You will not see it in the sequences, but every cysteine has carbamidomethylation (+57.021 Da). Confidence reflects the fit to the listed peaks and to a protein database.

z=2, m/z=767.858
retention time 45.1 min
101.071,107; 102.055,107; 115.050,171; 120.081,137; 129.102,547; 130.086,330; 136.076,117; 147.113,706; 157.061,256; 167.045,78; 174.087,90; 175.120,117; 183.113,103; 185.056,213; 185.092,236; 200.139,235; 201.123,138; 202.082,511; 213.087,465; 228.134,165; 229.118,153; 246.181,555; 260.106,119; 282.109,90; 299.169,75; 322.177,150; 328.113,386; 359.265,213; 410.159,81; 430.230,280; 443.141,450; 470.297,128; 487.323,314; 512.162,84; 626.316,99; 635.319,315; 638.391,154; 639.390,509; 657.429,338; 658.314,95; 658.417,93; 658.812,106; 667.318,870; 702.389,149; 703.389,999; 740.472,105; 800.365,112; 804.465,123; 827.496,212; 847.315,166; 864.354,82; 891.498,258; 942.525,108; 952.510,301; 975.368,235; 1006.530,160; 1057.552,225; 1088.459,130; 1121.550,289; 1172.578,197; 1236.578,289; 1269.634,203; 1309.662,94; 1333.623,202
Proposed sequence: SNPDDDSM[Oxidation]GIQIVK
Assignment confidence: 99%
Other possibilities: none found
Mods: oxidation on M8
Matched intensity: 58%
Source protein: TBC1 domain family member 30 (TBC1D30, Q9Y2I9)
Protein positions: 286-299
Species: Homo sapiens
Neutral mass: 1533.701 Da
Residues whose order the peaks leave open: S1-N2, G9-I10
Ions assigned:
- 147.113: y1
- 246.181: y2
- 359.265: y3
- 487.323: y4
- 657.429: y6
- 804.465: y7
- 891.498: y8
- 1006.530: y9
- 1121.550: y10
- 1236.578: y11
- 1333.623: y12
- 667.318: y12²⁺
- 202.082: b2
- 129.102: y1-H2O
- 130.086: y1-NH3
- 470.297: y4-NH3
- 827.496: y8-CH4SO
- 942.525: y9-CH4SO
- 1057.552: y10-CH4SO
- 1172.578: y11-CH4SO
- 1269.634: y12-CH4SO
- 635.319: y12-CH4SO²⁺
- 658.314: y12-H2O²⁺
- 185.056: b2-NH3
- 282.109: b3-NH3
- 512.162: b5-NH3
- 174.087: a2
- 299.169: int(GIQ)
- 328.113: int(PDD)
- 443.141: int(PDDD)
- 101.071: Imm-Q
- 658.812: y12-H2O²⁺ iso1

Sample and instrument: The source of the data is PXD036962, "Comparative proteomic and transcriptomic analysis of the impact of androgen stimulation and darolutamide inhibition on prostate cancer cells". This sample is of Homo sapiens origin. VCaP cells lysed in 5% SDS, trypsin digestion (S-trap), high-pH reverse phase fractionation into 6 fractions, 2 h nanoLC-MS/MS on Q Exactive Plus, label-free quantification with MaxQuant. The sample: strain: VCaP; material: prostate cancer cell line. Digestion protease: trypsin. Mass spectrometer: Q Exactive Plus. Fragmentation method: HCD.